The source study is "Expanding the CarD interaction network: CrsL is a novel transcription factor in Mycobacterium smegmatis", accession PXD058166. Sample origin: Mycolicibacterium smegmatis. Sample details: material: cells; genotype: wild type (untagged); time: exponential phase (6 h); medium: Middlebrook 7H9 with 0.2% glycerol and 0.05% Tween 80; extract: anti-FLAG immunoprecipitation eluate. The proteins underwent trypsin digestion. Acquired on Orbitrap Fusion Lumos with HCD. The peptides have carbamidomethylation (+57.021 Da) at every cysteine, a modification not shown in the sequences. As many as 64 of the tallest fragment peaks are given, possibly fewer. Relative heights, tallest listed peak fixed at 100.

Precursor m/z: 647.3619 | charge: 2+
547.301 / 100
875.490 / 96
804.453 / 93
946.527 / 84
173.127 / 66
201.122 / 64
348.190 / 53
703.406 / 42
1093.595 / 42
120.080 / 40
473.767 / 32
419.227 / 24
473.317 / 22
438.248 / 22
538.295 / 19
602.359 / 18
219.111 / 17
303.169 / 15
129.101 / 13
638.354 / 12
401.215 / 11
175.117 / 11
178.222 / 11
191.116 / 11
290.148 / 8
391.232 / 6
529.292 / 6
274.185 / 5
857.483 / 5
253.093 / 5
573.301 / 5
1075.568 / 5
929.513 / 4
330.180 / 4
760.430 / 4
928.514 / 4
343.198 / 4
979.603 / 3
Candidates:
* SLFAATTEAKVR (prob. 99%)
Precursor mass error: +0.3 ppm; Intensity explained: 94%; Cleavages seen: 9 of 11; Protein match: UvrABC system protein A (uvrA, A0QYW4); Protein's organism: Mycolicibacterium smegmatis; Measured neutral mass: 1292.709 Da; Stretches of unproven order: S1-L2, A9-K10
Peak annotations: imm(F) at 120.080, a2 at 173.127, y1 at 175.117, int FA-CO at 191.116, b2 at 201.122, int FA at 219.111, y2 at 274.185, int FAA at 290.148, b3-H2O at 330.180, y6-H2O++ at 343.198, b3 at 348.190, a4 at 391.232, b4-H2O at 401.215, b4 at 419.227, y8++ at 438.248, y4 at 473.317, y9++ at 473.767, y10-H2O++ at 538.295, y10++ at 547.301, b6-H2O at 573.301, y5 at 602.359, precursor-H2O++ at 638.354, y6 at 703.406, y7 at 804.453, y8-H2O at 857.483, y8 at 875.490, y9-H2O at 928.514, y9-H2O M+1 at 929.513, y9 at 946.527, y10 at 1093.595